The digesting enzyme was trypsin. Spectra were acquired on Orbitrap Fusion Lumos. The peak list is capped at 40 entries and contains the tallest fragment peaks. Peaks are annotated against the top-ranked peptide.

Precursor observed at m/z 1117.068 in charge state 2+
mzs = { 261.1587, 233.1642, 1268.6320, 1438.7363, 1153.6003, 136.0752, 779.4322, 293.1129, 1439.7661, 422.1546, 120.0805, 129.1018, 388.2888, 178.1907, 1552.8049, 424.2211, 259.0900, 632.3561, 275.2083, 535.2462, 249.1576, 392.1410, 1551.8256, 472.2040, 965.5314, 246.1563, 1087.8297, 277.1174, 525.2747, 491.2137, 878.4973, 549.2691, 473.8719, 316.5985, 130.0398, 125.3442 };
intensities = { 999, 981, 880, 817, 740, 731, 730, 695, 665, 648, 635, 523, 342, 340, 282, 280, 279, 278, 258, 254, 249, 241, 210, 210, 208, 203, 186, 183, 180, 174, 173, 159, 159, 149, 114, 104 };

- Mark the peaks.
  {"y2": 275.2083, "y3": 388.2888, "y5": 632.3561, "y6": 779.4322, "y7": 878.4973, "y8": 965.5314, "y10": 1153.6003, "y11": 1268.6320, "y13": 1438.7363, "y14": 1551.8256, "b2": 261.1587, "b3": 424.2211, "y1-H2O": 129.1018, "y9-NH3++": 525.2747, "b4-H2O": 535.2462, "a2": 233.1642, "int(EE)": 259.0900, "int(FE)": 277.1174, "int(YE)": 293.1129, "int(FED)": 392.1410, "int(YEE)": 422.1546, "int(VFED)": 491.2137, "imm(F)": 120.0805, "imm(Y)": 136.0752}

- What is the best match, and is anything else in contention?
    FLYEELGLDSTSVFEDLKK (very strong)

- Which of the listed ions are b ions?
  b2 and b3.